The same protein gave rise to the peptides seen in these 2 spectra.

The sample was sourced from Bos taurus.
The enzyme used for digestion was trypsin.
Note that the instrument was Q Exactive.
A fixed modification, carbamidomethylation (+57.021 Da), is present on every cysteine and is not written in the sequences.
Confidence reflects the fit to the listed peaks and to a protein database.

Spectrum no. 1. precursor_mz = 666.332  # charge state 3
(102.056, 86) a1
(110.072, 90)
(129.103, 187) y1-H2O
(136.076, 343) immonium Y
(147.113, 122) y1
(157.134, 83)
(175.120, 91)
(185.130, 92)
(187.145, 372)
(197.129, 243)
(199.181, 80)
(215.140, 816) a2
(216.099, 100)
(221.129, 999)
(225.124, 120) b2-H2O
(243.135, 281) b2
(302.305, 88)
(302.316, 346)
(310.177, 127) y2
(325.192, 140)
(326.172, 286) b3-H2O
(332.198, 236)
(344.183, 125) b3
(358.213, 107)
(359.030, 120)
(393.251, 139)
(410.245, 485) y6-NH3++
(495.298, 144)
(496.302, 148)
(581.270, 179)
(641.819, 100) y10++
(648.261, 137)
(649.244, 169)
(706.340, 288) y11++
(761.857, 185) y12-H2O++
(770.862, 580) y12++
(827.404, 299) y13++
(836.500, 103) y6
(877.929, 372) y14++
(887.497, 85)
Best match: ELTLEEDESDKIREYK
Certainty: near certain, 99%
Lower-ranked matches: n/a

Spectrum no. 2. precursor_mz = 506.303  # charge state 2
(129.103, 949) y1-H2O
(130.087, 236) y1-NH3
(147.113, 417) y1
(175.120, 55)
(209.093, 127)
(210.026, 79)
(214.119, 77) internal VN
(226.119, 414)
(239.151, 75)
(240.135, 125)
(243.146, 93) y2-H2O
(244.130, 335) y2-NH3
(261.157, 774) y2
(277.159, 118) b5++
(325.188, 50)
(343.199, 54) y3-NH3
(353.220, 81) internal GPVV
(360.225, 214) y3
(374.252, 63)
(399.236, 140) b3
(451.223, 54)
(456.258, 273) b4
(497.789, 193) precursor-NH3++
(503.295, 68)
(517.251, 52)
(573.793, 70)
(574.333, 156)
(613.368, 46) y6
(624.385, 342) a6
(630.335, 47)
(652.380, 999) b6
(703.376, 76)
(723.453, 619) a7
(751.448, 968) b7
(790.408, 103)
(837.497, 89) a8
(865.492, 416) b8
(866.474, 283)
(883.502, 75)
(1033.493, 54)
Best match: RLEGPVVNK
Certainty: near certain, 99%
Lower-ranked matches: n/a

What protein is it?
NLR family pyrin domain containing 8 (NLRP8, E1BL33).

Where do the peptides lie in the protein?
ELTLEEDESDKIREYK (141-156), RLEGPVVNK (1032-1040).

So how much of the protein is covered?
Out of 1061 residues, 25; that is 2%.